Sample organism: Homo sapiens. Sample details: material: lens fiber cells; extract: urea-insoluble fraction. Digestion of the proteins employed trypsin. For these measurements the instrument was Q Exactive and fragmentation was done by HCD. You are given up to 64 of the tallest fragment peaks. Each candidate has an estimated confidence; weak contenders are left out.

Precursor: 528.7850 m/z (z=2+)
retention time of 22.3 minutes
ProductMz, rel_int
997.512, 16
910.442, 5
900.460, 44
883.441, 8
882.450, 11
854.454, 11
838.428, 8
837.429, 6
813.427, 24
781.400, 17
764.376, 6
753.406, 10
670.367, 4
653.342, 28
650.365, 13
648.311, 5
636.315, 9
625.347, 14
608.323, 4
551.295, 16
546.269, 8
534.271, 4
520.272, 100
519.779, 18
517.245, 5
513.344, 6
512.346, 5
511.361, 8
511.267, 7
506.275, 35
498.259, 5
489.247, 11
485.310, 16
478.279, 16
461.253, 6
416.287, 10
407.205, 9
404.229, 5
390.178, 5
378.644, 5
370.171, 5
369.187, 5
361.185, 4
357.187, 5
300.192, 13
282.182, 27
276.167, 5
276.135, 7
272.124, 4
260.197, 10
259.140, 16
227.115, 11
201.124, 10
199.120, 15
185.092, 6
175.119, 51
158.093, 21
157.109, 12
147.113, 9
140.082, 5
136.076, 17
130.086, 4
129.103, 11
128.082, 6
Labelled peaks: {"y(1)": 175.119, "y(2)": 276.167, "y(3)": 404.229, "y(4)": 551.295, "y(5)": 650.365, "y(6)": 813.427, "y(7)": 900.460, "b(3)": 407.205, "b(4)": 506.275, "b(5)": 653.342, "b(6)": 781.400, "b(7)": 882.450, "y(1)-H2O": 157.109, "y(1)-NH3": 158.093, "y(2)-NH3": 259.140, "y(4)-NH3": 534.271, "y(7)-NH3": 883.441, "b(2)-NH3": 227.115, "b(3)-NH3": 390.178, "b(4)-NH3": 489.247, "b(5)-NH3": 636.315, "b(6)-NH3": 764.376, "a(4)": 478.279, "a(5)": 625.347, "a(6)": 753.406, "a(7)": 854.454, "parent-H2O²⁺": 519.779, "parent-NH3²⁺": 520.272, "int(FQ)": 276.135, "imm. Y": 136.076}
Peptide matches: {"RSYVFQTR": "99%"}
Chemical formula: C47H73N15O13
Monoisotopic mass: 1055.5512 Da
Precursor error: +4.0 ppm
Intensity explained: 67%
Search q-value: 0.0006
Protein: Filensin (BFSP1, Q12934)
Position in protein: 4-11
Precursor neutral mass: 1055.555 Da